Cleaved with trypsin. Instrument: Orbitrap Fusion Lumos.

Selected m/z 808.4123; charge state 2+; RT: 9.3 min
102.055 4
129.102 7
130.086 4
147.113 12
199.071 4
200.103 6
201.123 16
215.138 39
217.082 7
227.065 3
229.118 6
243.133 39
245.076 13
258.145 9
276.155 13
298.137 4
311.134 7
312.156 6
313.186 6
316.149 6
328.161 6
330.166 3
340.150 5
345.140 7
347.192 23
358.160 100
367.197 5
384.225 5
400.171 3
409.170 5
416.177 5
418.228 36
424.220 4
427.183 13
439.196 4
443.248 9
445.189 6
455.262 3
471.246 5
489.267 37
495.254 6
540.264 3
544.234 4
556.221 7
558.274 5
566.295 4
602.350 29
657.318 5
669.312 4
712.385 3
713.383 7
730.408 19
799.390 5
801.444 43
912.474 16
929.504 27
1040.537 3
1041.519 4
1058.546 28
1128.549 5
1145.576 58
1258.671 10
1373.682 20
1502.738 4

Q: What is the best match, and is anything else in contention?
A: IEDLSQEAQLAAAEK
Assignment confidence: fairly high

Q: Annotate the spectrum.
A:
Imm-E: 102.055
y1-18: 129.102
y1-17: 130.086
y1: 147.113
int(AQ): 200.103
int(LS): 201.123
a2: 215.138
int(ED-28): 217.082
int(ED-18): 227.065
int(DL): 229.118
b2: 243.133
int(ED): 245.076
y2-18: 258.145
y2: 276.155
int(DLS-18): 298.137
int(AQL): 313.186
int(DLS): 316.149
a3: 330.166
b3-18: 340.150
int(SQE): 345.140
y3: 347.192
b3: 358.160
int(AQLA): 384.225
int(SQEA): 416.177
y4: 418.228
a4: 443.248
int(EDLS): 445.189
b4: 471.246
y5: 489.267
b5-18: 540.264
b5: 558.274
y6: 602.350
b6-17: 669.312
y7-17: 713.383
y7: 730.408
y8: 801.444
y9-18: 912.474
y10-18: 1040.537
y10-17: 1041.519
y10: 1058.546
y11-17: 1128.549
y11: 1145.576
y12: 1258.671
y13: 1373.682
y14: 1502.738

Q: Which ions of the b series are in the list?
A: b2, b3, b4 and b5.

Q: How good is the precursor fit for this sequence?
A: Referenced to the computed m/z of 808.4123, the error is 0.0 ppm.